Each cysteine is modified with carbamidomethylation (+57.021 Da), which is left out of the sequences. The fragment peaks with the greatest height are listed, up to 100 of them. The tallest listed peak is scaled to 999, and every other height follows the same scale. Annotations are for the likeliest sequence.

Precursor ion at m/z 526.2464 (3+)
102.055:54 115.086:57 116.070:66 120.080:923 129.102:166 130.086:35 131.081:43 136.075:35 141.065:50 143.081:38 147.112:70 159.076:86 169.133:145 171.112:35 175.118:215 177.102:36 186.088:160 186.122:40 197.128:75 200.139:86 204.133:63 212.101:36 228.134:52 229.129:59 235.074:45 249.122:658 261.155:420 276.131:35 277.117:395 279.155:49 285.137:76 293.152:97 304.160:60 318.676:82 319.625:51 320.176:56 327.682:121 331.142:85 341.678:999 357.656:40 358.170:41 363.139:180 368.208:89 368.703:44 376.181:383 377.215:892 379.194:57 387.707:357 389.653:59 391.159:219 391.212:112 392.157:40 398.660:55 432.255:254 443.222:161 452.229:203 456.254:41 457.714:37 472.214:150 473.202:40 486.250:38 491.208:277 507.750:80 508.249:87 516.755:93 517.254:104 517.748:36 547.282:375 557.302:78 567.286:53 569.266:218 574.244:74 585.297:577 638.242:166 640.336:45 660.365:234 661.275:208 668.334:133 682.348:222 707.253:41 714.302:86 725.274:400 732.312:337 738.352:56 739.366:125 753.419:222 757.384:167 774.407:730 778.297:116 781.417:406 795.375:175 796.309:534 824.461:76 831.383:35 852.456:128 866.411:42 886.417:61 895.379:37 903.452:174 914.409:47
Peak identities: 147.112 (y1 +K); 204.133 (y2 +G); 261.155 (y3 +G); 131.081 (y3++); 376.181 (y4 +N[Deamidated]); 491.208 (y5 +D); 638.242 (y6 +M[Oxidation]); 319.625 (y6++); 725.274 (y7 +S); 363.139 (y7++); 796.309 (y8 +A); 398.660 (y8++); 895.379 (y9 +V); 171.112 (b2 +IG); 456.254 (b4 +RE); 585.297 (b5 +E); 293.152 (b5++); 682.348 (b6 +P); 341.678 (b6++); 781.417 (b7 +V); 391.212 (b7++); 852.456 (b8 +A); 129.102 (y1-H2O); 130.086 (y1-NH3); 186.122 (y2-H2O); 358.170 (y4-H2O); 473.202 (y5-H2O); 574.244 (y6-CH4SO); 661.275 (y7-CH4SO); 331.142 (y7-CH4SO++); 732.312 (y8-CH4SO); 778.297 (y8-H2O); 389.653 (y8-H2O++); 831.383 (y9-CH4SO); 567.286 (b5-H2O); 557.302 (a5); 753.419 (a7); 824.461 (a8); 472.214 (internal GREE); 102.055 (E immonium)
Leading candidate: IGREEPVASM[Oxidation]DN[Deamidated]GGK [99%]
Modified residues: oxidation on M10 and deamidation on N12 | Molecular formula: C63H105N19O26S | Intensity explained: 44% | Backbone bonds with an ion: 12 of 14 | Observed mass: 1575.717 Da | Order not shown by the fragments: I1-G2, R3-E4

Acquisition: Species of origin: Marchantia polymorpha. Digested with trypsin. The instrument in this experiment was Q Exactive Plus; ions were fragmented by HCD.